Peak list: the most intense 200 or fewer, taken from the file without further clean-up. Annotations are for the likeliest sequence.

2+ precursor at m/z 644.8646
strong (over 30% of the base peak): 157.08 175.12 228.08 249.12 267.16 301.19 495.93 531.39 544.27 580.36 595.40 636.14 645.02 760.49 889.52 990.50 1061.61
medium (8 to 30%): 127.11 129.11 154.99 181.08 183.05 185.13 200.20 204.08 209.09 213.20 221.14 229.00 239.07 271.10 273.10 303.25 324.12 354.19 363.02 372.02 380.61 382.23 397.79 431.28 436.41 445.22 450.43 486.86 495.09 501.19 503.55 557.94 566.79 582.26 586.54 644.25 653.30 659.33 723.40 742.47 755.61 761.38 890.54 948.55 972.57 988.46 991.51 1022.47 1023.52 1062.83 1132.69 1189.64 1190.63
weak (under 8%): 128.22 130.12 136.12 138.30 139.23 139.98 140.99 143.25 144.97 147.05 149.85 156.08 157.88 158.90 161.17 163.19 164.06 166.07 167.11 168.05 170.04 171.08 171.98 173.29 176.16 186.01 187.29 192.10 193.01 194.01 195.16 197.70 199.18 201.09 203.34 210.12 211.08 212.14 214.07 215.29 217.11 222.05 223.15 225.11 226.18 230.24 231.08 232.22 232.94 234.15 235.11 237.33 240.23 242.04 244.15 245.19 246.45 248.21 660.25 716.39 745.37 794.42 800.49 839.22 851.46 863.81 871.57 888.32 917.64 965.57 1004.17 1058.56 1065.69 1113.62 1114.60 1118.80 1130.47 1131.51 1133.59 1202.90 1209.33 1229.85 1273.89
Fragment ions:
mz,ion
990.50,y8
889.52,y7
760.49,y6
531.39,y9²⁺
228.08,b3
636.14,precursor-H2O²⁺
157.08,b2
544.27,y4
1061.61,y9
595.40,y11²⁺
175.12,y1
495.93,y8²⁺
1189.64,y11
566.79,y10²⁺
991.51,y8 isotope
129.11,a2
445.22,y7²⁺
382.23,b5-H2O
890.54,y7 isotope
557.94,b11²⁺ or y10-H2O²⁺
303.25,y2
431.28,y3
200.20,a3
271.10,a4
1132.69,y10
972.57,y8-H2O
761.38,y6 isotope
659.33,y5
742.47,y6-H2O
1190.63,y11 isotope
745.37,b8
1114.60,b11
1133.59,y10 isotope
Candidates, best first: {"VGAATETDLKKR": "99%"}
Formula: C54H97N17O19 | Precursor mass error: -0.0 ppm | Bond coverage: 11 of 11 | Observed mass: 1287.715 Da | Order not fixed by the main ion series: none

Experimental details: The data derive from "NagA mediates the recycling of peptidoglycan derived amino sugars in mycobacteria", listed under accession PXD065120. Material from Mycolicibacterium smegmatis was analysed. Digestion enzyme: trypsin. Source instrument: Orbitrap Fusion. Fragment masses are of low resolution, good to about 0.5 m/z.